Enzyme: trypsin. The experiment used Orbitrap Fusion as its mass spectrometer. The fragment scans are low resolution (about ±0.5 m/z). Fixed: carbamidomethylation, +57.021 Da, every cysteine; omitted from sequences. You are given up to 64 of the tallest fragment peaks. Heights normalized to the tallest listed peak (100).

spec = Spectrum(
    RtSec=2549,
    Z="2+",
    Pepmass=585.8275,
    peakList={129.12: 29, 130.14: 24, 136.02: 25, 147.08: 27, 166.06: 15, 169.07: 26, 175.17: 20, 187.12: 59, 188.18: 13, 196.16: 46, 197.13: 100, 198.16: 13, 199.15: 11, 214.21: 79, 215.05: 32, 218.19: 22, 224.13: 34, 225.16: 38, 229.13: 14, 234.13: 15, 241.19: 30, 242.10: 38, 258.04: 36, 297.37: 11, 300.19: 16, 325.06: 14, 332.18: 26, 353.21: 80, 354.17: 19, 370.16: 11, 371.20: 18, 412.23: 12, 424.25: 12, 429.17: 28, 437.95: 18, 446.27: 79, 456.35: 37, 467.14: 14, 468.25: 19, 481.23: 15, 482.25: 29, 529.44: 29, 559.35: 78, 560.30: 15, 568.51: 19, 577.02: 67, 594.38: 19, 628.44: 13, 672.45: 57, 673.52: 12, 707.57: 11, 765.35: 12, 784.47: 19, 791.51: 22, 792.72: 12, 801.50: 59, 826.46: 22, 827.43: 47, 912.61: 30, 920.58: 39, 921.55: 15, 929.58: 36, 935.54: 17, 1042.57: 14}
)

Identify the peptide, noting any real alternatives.
1) QLQELLNNAK | 0.99

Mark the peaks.
y1-H2O+ = 129.12; y1+ = 147.08; a2+ = 214.21; y2+ = 218.19; b2-H2O+ = 224.13; b2-NH3+ = 225.16; b2+ = 242.10; y3+ = 332.18; b3-NH3+ = 353.21; b3-NH3+ M+1 = 354.17; b3+ = 370.16; y4+ = 446.27; b4-H2O+ = 481.23; b4-NH3+ = 482.25; y5+ = 559.35; y5+ M+1 = 560.30; parent-H2O++ = 577.02; b5-H2O+ = 594.38; y6+ = 672.45; y6+ M+1 = 673.52; y7-NH3+ = 784.47; y7+ = 801.50; y8+ = 929.58; b8-H2O+ = 935.54; y9+ = 1042.57

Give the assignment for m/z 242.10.
The m/z 242.10 peak is b2+, meaning the first 2 residues (QL), charge 1+.

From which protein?
Transcription elongation factor GreA (greA, A0R2X1), residues 66 to 75.